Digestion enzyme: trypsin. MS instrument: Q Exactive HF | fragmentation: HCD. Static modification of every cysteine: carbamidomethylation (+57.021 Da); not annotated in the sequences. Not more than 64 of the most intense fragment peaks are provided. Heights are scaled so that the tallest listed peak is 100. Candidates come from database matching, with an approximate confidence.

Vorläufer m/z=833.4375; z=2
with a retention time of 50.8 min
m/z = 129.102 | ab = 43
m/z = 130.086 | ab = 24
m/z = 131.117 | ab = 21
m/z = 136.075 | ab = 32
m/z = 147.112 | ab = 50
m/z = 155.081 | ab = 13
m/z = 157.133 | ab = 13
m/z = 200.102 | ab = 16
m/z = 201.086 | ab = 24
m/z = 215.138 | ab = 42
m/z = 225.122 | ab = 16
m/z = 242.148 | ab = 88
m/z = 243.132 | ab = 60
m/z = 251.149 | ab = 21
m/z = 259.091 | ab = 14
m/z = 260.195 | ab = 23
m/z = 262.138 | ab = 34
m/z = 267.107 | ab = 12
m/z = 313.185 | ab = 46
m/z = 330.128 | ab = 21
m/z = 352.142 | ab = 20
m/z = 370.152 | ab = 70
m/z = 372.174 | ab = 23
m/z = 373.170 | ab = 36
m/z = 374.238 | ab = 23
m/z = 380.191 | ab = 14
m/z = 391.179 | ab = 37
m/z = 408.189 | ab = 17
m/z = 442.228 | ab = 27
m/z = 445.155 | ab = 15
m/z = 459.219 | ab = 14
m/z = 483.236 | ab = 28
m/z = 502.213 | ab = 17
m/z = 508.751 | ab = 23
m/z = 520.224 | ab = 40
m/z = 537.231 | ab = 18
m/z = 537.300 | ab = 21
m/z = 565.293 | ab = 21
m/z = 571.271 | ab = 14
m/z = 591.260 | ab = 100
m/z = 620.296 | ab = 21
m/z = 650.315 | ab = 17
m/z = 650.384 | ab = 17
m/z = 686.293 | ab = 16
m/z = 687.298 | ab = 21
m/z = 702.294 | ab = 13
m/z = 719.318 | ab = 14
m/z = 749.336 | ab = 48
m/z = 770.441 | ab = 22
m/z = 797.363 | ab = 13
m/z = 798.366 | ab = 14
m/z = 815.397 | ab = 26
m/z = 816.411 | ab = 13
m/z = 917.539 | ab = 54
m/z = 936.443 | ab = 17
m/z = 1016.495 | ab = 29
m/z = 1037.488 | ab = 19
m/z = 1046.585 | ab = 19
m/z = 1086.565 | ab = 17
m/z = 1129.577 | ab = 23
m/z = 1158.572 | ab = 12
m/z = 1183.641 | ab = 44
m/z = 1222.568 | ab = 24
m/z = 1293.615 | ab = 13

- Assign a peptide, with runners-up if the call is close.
  MTHLHEPAVLYNLK
How sure: very high, 99%

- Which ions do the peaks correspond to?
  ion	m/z
y_1-H2O	129.102
y_1-NH3	130.086
Y immonium	136.075
y_1	147.112
y_2	260.195
b_3-H2O	352.142
b_3	370.152
y_3	374.238
int. LHE	380.191
b_8^2	459.219
b_4	483.236
b_9^2	508.751
y_4	537.300
b_10^2	565.293
b_5	620.296
y_5	650.384
b_6	749.336
y_8	917.539
b_9	1016.495
y_9	1046.585
b_10	1129.577
y_10	1183.641

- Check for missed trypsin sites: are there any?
  None were missed.

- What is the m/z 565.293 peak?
  m/z 565.293 = b_10^2; the first 10 residues (MTHLHEPAVL), charge 2+.